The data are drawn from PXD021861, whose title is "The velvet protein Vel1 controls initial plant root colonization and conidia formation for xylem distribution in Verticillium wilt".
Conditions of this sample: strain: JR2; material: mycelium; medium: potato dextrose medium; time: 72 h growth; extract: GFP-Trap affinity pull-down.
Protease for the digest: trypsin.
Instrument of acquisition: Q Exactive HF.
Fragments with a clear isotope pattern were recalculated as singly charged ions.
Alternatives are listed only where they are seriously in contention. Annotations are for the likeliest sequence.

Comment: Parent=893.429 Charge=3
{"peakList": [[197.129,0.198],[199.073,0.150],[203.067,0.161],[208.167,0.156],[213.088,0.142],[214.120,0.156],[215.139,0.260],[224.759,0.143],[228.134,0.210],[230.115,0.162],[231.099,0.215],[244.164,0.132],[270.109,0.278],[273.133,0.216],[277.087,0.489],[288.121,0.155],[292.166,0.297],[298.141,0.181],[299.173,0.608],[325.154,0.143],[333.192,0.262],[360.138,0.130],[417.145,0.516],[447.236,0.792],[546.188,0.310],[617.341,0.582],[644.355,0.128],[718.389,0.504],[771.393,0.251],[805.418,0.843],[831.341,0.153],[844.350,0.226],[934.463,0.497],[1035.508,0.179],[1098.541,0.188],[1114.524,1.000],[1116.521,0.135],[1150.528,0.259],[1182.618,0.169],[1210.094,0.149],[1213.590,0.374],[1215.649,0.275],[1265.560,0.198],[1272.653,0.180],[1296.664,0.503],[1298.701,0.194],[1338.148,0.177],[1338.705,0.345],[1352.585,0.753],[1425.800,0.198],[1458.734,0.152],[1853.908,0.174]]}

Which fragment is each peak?
333.192 is y2 +WK | 447.236 is y3 +N | 617.341 is y5 +GI | 718.389 is y6 +T | 805.418 is y7 +S | 934.463 is y8 +E | 1035.508 is y9 +T | 1150.528 is y10 +D | 1265.560 is y11 +D | 1352.585 is y12 +S | 771.393 is b7 | 1114.524 is b10 +LDD | 1213.590 is b11 +V | 197.129 is internal IT-H2O | 203.067 is internal SD | 213.088 is internal TE-H2O | 215.139 is internal IT | 228.134 is internal IN | 230.115 is internal TQ | 231.099 is internal TE

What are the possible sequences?
VAITQEELDDVLSDDTESTGINWK (confident, 99%)

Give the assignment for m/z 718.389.
The signal at m/z 718.389 is annotated y6: the last 6 residues (TGINWK), charge 1+.

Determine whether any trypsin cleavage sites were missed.
The peptide contains none.

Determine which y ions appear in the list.
y2, y3, y5, y6, y7, y8, y9, y10, y11 and y12.

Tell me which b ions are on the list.
b7, b10 and b11.